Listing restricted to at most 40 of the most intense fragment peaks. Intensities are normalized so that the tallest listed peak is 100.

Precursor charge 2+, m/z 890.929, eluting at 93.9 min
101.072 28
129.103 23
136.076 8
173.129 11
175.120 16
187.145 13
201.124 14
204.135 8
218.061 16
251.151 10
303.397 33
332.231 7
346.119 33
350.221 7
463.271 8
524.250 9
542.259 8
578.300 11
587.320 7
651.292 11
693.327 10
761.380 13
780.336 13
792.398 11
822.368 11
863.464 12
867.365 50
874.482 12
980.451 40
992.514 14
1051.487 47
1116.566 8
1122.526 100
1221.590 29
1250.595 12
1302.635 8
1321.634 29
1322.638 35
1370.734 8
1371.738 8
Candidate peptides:
1. SLSGNTVAALSEC(cam)ASTGR - 99%
Modified residues: carbamidomethylation on C13; Formula: C70H121N23O29S; Theoretical neutral mass: 1779.8421 Da; Measured neutral mass: 1779.843 Da; Stretches of unproven order: S1-L2, S3-N5, C13-G17
Explained peaks: a(2) 173.129, y(1) 175.120, b(2) 201.124, b(6)-H2O 542.259, y(6) 651.292, y(7) 780.336, y(8) 867.365, y(9) 980.451, y(10) 1051.487, y(11) 1122.526, y(12) 1221.590, y(13) 1322.638

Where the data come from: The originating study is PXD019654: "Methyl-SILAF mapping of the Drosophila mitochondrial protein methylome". Species sampled: Drosophila melanogaster. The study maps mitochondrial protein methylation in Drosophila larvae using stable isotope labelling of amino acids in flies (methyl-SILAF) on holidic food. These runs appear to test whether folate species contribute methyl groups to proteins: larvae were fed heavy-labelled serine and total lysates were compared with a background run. Digestion was done with trypsin. Fragmentation = HCD.